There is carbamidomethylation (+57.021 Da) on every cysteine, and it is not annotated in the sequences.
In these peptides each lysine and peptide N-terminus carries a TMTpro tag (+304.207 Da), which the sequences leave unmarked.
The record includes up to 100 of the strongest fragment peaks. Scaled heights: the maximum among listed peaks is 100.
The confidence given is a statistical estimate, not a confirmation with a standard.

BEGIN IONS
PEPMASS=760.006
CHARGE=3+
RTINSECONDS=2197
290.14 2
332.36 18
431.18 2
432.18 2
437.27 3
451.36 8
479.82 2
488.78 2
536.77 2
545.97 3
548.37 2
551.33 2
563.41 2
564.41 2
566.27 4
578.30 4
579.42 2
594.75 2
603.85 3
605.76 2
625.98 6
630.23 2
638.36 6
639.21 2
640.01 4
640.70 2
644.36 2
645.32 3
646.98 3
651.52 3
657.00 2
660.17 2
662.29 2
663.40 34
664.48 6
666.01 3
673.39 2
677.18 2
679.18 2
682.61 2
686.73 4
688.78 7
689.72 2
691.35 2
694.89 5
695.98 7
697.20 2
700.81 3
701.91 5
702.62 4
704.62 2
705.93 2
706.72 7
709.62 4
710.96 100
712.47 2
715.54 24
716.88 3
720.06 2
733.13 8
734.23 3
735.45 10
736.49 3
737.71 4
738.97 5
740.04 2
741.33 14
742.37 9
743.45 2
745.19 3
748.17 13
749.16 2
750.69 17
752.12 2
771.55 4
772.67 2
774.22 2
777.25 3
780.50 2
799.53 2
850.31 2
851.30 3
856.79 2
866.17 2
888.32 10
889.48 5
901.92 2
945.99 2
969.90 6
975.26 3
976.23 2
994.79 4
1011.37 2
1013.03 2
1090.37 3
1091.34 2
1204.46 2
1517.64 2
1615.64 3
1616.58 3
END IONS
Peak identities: y1 +K = 451.36 | y2 +D = 566.27 | y3 +P = 663.40 | y3²⁺ = 332.36 | y7²⁺ = 594.75 | y9²⁺ +SD = 695.98 | b3 +DSA = 578.30 | b4 +Y = 741.33 | b5 +F = 888.32 | b8 +SDN = 1204.46 | b11 +DS[Phospho]E = 1615.64 | y3-H2O = 645.32 | y9-H3PO4²⁺ = 646.98 | b10-H3PO4²⁺ = 694.89 | b11-H3PO4 = 1517.64 | b3 13C = 579.42 | y3 13C = 664.48 | b5 13C = 889.48 | b11 13C = 1616.58
Putative peptide: DSAYFSDNDS[Phospho]EPDK
P(correct): 0.99
Chemical formula: C82[13C]14H143N18[15N]4O39P
Calculated monoisotopic mass: 2276.9971 Da
Bond coverage: 8 of 13
Species: Mus musculus
Order not fixed by the main ion series: D1-A3, S6-D7, D9-E11

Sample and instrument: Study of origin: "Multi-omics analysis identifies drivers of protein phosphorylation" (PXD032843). The sample was obtained from Mus musculus. Recorded for this sample: strain: Collaborative Cross strains (mixed in multiplex); material: kidney; treatment: fasted 6 hours; extract: Fe-NTA phosphopeptide enrichment; multiplexed samples: male and female mice of 58 Collaborative Cross strains plus pooled reference. Proteolytic enzyme: trypsin. The fragmentation method was CID. Low-resolution MS/MS; allow 0.5 m/z on fragment masses.